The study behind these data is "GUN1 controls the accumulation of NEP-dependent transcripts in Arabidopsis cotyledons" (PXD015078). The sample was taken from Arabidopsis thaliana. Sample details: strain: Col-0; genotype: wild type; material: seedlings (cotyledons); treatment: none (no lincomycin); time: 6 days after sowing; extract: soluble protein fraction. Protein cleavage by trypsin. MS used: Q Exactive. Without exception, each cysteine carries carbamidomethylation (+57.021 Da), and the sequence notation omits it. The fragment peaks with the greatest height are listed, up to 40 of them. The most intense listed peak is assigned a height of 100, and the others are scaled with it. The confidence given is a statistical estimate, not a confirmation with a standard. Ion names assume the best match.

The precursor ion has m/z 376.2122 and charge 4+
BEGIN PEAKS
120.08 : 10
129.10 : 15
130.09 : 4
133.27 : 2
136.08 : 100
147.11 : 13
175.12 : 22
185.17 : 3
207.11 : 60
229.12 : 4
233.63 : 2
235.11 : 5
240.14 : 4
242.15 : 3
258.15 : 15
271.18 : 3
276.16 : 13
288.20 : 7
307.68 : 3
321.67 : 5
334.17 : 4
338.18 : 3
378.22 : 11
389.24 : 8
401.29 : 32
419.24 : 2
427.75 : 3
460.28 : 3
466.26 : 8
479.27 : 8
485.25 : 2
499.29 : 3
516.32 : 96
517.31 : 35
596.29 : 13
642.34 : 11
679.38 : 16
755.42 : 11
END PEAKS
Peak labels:
imm(Y) 136.08
y1-H2O 129.10
y2-H2O 258.15
y1 147.11
y2 276.16
b5 642.34
b6 755.42
b6^2 378.22
y3 389.24
b4 479.27
b5^2 321.67
y1-NH3 130.09
b7^2 427.75
internal-GAI 242.15
y4 460.28
y5-H2O 499.29
b7-NH3^2 419.24
Suggested sequence: KNHVYLVMGAIEK
Match probability: 99%
PTMs: none | Theoretical neutral mass: 1500.8123 Da | Precursor mass error: +4.9 ppm | Explained intensity: 40% | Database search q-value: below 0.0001 | Stretches of unproven order: K1-V4, M8-G9